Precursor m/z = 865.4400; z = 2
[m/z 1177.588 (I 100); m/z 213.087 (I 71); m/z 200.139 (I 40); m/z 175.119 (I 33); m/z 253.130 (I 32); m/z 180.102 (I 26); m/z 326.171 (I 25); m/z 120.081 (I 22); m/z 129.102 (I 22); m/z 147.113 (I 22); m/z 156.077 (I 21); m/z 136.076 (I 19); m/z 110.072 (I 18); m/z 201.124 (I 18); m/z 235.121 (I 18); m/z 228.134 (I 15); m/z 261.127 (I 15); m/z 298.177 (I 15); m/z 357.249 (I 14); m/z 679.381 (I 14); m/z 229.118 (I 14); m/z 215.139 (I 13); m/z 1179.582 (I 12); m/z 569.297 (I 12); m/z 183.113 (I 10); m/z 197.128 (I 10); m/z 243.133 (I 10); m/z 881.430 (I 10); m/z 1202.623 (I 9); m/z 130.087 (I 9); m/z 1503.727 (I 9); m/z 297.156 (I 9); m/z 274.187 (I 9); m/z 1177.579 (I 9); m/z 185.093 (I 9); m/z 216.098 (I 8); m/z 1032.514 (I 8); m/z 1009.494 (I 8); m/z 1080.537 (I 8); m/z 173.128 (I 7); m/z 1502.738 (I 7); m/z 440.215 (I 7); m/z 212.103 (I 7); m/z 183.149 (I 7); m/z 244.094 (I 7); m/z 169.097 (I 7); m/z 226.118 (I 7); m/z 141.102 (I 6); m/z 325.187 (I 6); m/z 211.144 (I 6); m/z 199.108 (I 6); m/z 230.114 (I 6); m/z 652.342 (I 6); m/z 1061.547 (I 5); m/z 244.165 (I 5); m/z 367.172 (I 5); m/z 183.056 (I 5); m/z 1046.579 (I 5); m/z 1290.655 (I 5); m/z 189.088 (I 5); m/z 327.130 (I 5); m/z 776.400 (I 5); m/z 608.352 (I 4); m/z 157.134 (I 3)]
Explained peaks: 1177.588 -> y10+ | 200.139 -> a2+ | 175.119 -> y1+ | 326.171 -> int. LPD | 136.076 -> imm. Y | 228.134 -> b2+ | 679.381 -> y5+ | 881.430 -> y7+ | 297.156 -> int. PAQ | 274.187 -> y2+ | 1009.494 -> y8+ | 1080.537 -> y9+ | 1502.738 -> y13+ | 440.215 -> b4+ | 325.187 -> b3+ | 1290.655 -> y11+ | 776.400 -> y6-H2O+
Candidates, best first:
1) NLPDIPAQSDYLEVR, very high
Modifications: none
Formula: C76H120N20O26
Calculated mass: 1728.8683 Da
Mass error: -1.6 ppm
Explained intensity: 36%
Bond coverage: 10 of 14
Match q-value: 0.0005
Measured neutral mass: 1728.865 Da
Peptide ends: one end was not made by the enzyme

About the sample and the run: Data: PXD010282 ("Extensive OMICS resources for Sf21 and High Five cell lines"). Organisms in this study: Spodoptera frugiperda and Trichoplusia ni. The protease used was trypsin. Charge deconvolution was applied to those fragments whose charge was readable.